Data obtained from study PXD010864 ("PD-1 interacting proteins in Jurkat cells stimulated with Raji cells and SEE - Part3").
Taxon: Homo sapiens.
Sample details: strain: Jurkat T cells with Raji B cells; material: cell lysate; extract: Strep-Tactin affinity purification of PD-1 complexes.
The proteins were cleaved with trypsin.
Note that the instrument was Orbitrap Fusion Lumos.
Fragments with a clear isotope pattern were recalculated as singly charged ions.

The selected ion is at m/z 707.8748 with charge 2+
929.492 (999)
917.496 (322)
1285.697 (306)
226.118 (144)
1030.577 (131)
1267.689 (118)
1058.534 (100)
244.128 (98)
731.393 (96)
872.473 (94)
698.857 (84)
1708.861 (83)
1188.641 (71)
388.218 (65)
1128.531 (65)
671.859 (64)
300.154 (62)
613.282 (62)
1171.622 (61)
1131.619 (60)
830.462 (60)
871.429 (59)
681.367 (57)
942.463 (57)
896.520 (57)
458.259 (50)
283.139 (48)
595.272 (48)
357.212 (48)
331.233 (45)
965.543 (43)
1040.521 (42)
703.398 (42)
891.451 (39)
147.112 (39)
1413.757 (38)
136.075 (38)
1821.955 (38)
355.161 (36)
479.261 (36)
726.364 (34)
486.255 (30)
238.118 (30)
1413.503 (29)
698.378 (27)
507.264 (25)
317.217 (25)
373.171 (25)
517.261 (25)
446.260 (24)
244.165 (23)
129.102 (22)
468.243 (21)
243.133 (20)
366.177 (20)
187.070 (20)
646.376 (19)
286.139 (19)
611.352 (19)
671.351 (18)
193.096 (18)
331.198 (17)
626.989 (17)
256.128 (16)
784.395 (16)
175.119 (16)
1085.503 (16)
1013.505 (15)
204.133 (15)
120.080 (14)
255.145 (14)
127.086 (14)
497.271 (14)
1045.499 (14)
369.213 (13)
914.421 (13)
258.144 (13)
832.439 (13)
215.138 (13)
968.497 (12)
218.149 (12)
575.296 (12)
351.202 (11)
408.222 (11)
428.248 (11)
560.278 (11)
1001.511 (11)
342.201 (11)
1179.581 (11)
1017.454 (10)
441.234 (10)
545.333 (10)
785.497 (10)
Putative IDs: {"GSVLEPEGTVE[Carbamidomethyl]IK": "40%", "GSVLEPEGTVEIK[Carbamidomethyl]": "10%"}
Measured neutral mass: 1413.735 Da
Annotated peaks (first sequence): 129.10 [y1-H2O+], 147.11 [y1+], 226.12 [b3-H2O+], 244.13 [b3+], 258.14 [int GTV], 342.20 [int VLE], 357.21 [b4+], 428.25 [y3-H2O+], 446.26 [y3+], 458.26 [a5+], 468.24 [b5-H2O+], 486.26 [b5+], 545.33 [y4+], 646.38 [y5+], 703.40 [y6+], 832.44 [y7+], 929.49 [y8+], 1040.52 [y9-H2O+], 1058.53 [y9+], 1171.62 [y10+]